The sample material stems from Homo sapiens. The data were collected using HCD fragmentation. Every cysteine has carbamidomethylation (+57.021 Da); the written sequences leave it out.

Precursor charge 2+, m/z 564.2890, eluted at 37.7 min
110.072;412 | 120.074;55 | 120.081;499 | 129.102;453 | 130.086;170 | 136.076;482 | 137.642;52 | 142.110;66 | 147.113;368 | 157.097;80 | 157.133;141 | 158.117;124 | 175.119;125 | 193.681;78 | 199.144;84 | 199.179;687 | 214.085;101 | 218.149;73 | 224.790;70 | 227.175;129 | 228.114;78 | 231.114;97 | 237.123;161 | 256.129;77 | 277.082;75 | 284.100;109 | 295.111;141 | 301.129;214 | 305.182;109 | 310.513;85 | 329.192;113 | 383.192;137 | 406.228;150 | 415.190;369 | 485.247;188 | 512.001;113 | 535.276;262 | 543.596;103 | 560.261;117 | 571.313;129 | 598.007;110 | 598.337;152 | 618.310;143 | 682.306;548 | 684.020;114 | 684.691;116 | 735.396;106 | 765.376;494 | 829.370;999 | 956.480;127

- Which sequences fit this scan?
  GIKFM(ox)ETSAK (confidence 99%)

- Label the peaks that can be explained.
  imm. F	120.08
y1-H2O	129.10
y1-NH3	130.09
y1	147.11
y2	218.15
y3	305.18
y7-CH4SO++	383.19
y4	406.23
y7++	415.19
y5	535.28
y6-CH4SO	618.31
y6	682.31
y7-CH4SO	765.38
y7	829.37